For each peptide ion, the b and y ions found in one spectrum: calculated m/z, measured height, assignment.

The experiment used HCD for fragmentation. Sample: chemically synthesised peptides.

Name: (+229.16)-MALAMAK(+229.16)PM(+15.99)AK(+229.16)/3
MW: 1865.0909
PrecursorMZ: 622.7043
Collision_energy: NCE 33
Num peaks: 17
346.204 5 y4^2
361.211 18 b1
376.276 18 y1
432.248 16 b2
447.313 8 y2
524.833 4 y5^2
545.332 12 b3
588.356 100 b7^2
594.348 13 y3
616.369 17 b4
625.872 5 y7^2
661.390 8 y8^2
691.401 23 y4
717.932 5 y9^2
747.409 6 b5
753.451 17 y10^2
818.447 7 b6

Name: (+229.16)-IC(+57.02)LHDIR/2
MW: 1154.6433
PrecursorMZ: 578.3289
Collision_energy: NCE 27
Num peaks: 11
175.119 6 y1
288.203 100 y2
343.254 3 b1
434.731 4 b5^2
491.273 2 b6^2
503.285 1 b2
616.369 2 b3
753.428 1 b4
813.404 2 y6
868.455 55 b5
981.539 2 b6

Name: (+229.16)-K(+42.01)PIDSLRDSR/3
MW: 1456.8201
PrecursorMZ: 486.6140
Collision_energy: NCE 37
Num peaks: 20
175.119 8 y1
200.642 7 b1^2
262.151 100 y2
323.685 2 y5^2
363.223 1 b4^2
367.201 69 y6^2
377.178 7 y3
400.276 62 b1
406.739 1 b5^2
424.715 2 y7^2
497.328 2 b2
529.783 19 y9^2
541.332 6 b7^2
598.845 48 b8^2
610.413 6 b3
642.361 3 b9^2
725.440 29 b4
733.395 2 y6
812.472 3 b5
1058.559 2 y9

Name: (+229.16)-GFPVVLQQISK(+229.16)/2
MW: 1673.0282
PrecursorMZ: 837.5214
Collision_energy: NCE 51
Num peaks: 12
287.192 100 b1
376.276 14 y1
434.260 88 b2
463.308 18 y2
531.313 23 b3
576.392 5 y3
630.381 41 b4
704.450 2 y4
729.450 16 b5
832.509 1 y5
842.534 3 b6
970.592 2 b7

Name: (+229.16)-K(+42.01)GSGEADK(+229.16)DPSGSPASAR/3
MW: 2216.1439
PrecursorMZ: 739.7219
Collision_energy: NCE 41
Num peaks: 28
175.119 18 y1
246.156 3 y2
333.188 2 y3
400.276 15 b1
457.297 5 b2
501.278 7 y5
544.329 4 b3
588.310 5 y6
601.351 3 b4
637.361 5 b8^2
645.331 5 y7
651.354 15 y11^2
694.875 60 b9^2
730.393 9 b5
732.363 3 y8
744.386 3 y13^2
786.917 3 b11^2
801.430 5 b6
815.428 3 b12^2
829.416 100 y9
837.418 1 y15^2
858.944 6 b13^2
909.445 6 y17^2
916.457 15 b7
942.989 2 b15^2
944.443 2 y10
986.505 1 b16^2
1022.023 3 b17^2

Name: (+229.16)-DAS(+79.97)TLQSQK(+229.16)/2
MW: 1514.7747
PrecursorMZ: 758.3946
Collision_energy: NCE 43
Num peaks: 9
345.197 100 b1
376.276 47 y1
416.234 34 b2
504.334 19 y2
586.300 35 y8^2
591.366 40 y3
719.425 21 y4
832.509 10 y5
933.557 5 y6

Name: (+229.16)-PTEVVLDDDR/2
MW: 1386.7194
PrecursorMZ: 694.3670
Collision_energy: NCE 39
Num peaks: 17
175.119 66 y1
290.146 100 y2
405.173 32 y3
428.271 6 b2
520.200 3 y4
557.313 27 b3
633.284 3 y5
656.382 25 b4
732.352 3 y6
755.450 17 b5
831.421 5 y7
868.534 3 b6
960.463 2 y8
983.561 8 b7
1061.511 2 y9
1098.588 8 b8
1213.615 6 b9

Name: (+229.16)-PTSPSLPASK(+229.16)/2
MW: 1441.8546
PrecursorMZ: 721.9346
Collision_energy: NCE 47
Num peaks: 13
327.223 4 b1
376.276 33 y1
428.271 48 b2
463.308 38 y2
515.303 45 b3
534.345 12 y3
612.355 2 b4
631.398 100 y4
699.387 38 b5
744.482 9 y5
812.472 10 b6
831.514 3 y6
928.567 7 y7

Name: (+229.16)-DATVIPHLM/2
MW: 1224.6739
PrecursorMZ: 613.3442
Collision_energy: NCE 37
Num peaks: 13
150.058 1 y1
263.142 2 y2
345.197 2 b1
400.201 6 y3
416.234 3 b2
482.277 9 b7^2
497.254 8 y4
517.282 19 b3
538.819 1 b8^2
616.350 82 b4
729.434 100 b5
826.487 2 b6
963.546 2 b7

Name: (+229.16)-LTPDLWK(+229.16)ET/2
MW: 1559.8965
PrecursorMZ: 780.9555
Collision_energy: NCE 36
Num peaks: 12
343.254 100 b1
444.302 87 b2
606.366 53 y3
656.382 90 b4
656.905 22 b7^2
721.426 25 b8^2
769.466 26 b5
792.445 33 y4
905.529 56 y5
955.545 17 b6
1117.609 91 y7
1218.657 38 y8